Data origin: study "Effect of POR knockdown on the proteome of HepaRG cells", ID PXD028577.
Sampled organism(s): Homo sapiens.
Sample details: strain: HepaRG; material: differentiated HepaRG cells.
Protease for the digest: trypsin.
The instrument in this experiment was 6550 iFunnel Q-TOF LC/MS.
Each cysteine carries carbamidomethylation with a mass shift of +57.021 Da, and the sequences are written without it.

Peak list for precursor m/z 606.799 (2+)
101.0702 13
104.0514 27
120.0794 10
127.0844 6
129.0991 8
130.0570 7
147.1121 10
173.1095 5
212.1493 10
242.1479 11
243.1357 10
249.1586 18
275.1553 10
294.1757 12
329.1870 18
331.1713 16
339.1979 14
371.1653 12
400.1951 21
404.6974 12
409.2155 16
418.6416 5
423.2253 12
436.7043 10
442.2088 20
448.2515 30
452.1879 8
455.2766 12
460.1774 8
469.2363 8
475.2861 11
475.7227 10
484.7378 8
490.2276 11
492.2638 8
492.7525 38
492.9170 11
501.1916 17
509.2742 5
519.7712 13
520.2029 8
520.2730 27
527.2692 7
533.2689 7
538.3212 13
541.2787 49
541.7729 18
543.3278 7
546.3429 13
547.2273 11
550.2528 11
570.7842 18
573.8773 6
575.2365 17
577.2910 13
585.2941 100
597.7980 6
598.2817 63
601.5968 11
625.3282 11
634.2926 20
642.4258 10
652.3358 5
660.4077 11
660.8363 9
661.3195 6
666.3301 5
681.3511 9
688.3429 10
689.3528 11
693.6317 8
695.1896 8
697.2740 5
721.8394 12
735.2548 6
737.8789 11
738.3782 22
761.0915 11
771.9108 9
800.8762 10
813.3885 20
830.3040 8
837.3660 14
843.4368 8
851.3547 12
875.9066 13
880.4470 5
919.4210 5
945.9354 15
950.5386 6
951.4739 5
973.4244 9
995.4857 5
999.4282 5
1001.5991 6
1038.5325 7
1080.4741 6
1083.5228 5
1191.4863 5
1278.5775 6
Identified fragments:
598.28 → prec-NH3++
448.25 → y4
104.05 → Imm-M
400.20 → b3
634.29 → b5
813.39 → y7
519.77 → y9++
294.18 → y2
120.08 → Imm-F
147.11 → y1
1038.53 → y9
597.80 → prec-H2O++
919.42 → b8
666.33 → y6
Likeliest peptide: [Carbamyl]-MPKFSMPGFK
How sure: moderate, 70%